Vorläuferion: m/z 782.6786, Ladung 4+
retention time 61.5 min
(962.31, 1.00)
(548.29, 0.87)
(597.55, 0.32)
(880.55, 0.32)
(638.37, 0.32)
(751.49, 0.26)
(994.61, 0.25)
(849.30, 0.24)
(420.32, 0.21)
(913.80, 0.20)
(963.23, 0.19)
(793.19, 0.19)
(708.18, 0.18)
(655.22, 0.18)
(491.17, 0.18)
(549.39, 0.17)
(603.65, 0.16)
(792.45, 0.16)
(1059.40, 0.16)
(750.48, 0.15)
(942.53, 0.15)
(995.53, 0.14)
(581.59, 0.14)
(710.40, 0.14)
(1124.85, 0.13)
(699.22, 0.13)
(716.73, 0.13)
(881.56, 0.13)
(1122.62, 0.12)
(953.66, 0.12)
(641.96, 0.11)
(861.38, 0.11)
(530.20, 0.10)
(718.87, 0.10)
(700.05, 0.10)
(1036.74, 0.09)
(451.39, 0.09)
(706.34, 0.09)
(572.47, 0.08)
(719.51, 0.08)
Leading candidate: [+304.2054]-DAM[+15.9949]LENQT[-18.0106]PELFQDVNK[+304.2054]PK[+304.2054]
ID confidence: 90%
Elemental formula: C117[13C]21H223N34[15N]3O42S
Error: +2.1 ppm
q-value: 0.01
Observed mass: 3126.685 Da
Residues the ladder does not order: A2-M3, N6-Q7, L11-Q13, V15-P18
Peak labels:
m/z 420.32: b(1)
m/z 451.39: y(1)
m/z 548.29: y(2) or y(4)++
m/z 597.55: y(5)++
m/z 638.37: b(3)
m/z 641.96: y(11)+++
m/z 655.22: y(6)++
m/z 716.73: b(10)++
m/z 750.48: y(14)+++
m/z 751.49: b(4)
m/z 849.30: y(9)++
m/z 880.55: b(5)
m/z 881.56: b(5) isotope
m/z 913.80: y(10)++
m/z 962.31: y(11)++
m/z 994.61: b(6) or y(12)-H2O++
m/z 1122.62: b(7)
m/z 1124.85: y(14)++

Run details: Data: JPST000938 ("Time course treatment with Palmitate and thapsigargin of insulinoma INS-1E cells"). The material is from Rattus rattus. Proteolytic enzyme: trypsin. The fragmentation method was CID, and the measurements were made on LTQ Orbitrap Velos. MS2 resolution: low (0.5 m/z tolerance).